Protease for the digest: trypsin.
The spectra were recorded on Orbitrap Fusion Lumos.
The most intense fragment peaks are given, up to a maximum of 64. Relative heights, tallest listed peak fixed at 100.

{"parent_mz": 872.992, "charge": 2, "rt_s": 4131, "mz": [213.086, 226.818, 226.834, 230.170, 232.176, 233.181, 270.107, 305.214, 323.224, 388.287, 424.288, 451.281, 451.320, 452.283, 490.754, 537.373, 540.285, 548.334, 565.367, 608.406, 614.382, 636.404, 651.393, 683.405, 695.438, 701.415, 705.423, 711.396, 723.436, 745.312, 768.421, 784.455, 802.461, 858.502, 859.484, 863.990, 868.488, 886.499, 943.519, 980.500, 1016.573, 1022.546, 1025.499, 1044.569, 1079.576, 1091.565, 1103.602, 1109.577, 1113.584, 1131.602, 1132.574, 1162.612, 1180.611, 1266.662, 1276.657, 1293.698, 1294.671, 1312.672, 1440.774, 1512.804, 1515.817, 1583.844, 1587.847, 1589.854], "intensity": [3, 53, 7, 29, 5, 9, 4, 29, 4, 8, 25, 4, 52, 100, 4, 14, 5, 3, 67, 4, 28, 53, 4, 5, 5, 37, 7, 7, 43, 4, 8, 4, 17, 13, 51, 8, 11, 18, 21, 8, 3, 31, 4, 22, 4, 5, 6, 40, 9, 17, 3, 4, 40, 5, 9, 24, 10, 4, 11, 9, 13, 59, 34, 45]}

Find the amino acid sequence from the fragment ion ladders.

The precursor ion at m/z 872.992 carries charge 2+, so its neutral mass is 1743.969 Da.

y series | from C-terminus | start H2O + H+ (19.018):
y1 451.320: +432.302 = K(+304.21)
y2 614.382: +163.062 = Y
y3 701.415: +87.033 = S
y4 802.461: +101.046 = T
y5 859.484: +57.023 = G
y6 1022.546: +163.062 = Y
y7 1109.577: +87.031 = S
y8 1180.611: +71.034 = A
y9 1293.698: +113.087 = L/I
Final y -> MH+: 451.28 = F with the terminal +304.21

Reading from the N-terminal end, the b series starts at a proton (1.007):
b1 452.283: +451.276 = F with the terminal +304.21
b2 565.367: +113.084 = L/I
b3 636.404: +71.037 = A
b4 723.436: +87.032 = S
b5 886.499: +163.063 = Y
b6 943.519: +57.020 = G
b7 1044.569: +101.050 = T
b8 1131.602: +87.033 = S
b9 1294.671: +163.069 = Y
From the last b ion to the whole peptide (MH+ - H2O): 432.30 = K(+304.21)

Result: (+304.21)-FIASYGTSYK(+304.21), 1743.969 Da (calculated). Note that the steps do not separate L from I.

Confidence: very strong, 99%
Fragment matches: 305.21: cleaved tag, 424.29: a1, 451.32: y1, 452.28: b1, 537.37: a2, 565.37: b2, 608.41: a3, 614.38: y2, 636.40: b3, 683.41: y3-H2O, 695.44: a4, 701.42: y3, 705.42: b4-H2O, 723.44: b4, 784.46: y4-H2O, 802.46: y4, 858.50: a5, 859.48: y5, 863.99: p-H2O^2, 868.49: b5-H2O, 886.50: b5, 943.52: b6, 1016.57: a7, 1022.55: y6, 1044.57: b7, 1091.57: y7-H2O, 1103.60: a8, 1109.58: y7, 1113.58: b8-H2O, 1131.60: b8, 1162.61: y8-H2O, 1180.61: y8, 1266.66: a9, 1276.66: b9-H2O, 1293.70: y9, 1294.67: b9